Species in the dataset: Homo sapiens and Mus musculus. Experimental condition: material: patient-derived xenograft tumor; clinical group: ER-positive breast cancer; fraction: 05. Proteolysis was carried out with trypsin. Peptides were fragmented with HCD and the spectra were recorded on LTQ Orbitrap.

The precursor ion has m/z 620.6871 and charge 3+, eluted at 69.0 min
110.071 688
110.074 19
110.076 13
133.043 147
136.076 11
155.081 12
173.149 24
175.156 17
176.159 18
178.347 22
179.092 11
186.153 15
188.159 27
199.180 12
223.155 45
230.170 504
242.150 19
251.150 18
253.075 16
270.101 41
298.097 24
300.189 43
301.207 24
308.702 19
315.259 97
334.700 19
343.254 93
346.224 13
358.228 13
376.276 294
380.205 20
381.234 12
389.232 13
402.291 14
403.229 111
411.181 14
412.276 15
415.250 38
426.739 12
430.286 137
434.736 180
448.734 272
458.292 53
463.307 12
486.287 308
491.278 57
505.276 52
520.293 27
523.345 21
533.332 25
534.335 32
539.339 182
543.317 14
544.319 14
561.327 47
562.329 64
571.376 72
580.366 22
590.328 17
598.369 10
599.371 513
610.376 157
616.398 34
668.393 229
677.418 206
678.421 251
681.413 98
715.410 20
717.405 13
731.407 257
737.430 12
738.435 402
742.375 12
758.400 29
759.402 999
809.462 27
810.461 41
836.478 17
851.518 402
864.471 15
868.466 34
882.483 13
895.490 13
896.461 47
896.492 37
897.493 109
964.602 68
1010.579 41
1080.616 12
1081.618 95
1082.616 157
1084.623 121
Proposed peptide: (tmt)-AGGALC(cam)HILGAAYK(tmt)
Est. probability: 0.99
Also possible: none in contention
Precursor error: -5.3 ppm | Bond coverage: 13 of 13 | Protein match: SWI/SNF complex subunit SMARCC1 (SMARCC1, Q92922) | Residues: 114-127 | Residues the ladder does not order: none
Peak identities:
759.40,b6
110.07,Imm-H
599.37,b5
230.17,tag ion
738.44,y5
851.52,y6
486.29,b4
376.28,y1
448.73,b7 2+
731.41,a6
539.34,y2
610.38,y3
133.04,Imm-C(cam)
681.41,y4
571.38,a5
964.60,y7
458.29,a4
505.28,b8 2+
896.46,b7
223.16,internal HI-CO
270.10,internal C(cam)H-CO
415.25,b3
868.47,a7
298.10,internal C(cam)H
301.21,b1
242.15,internal GAL
251.15,internal HI
590.33,b10 2+
411.18,internal LC(cam)H
358.23,b2
136.08,Imm-Y
Probably mixed in: (tmt)-ISMPGFK(tmt) (2+), giving b2 430.29, y2 523.35, b3 561.33, y3 580.37, y4 677.42, y6 895.49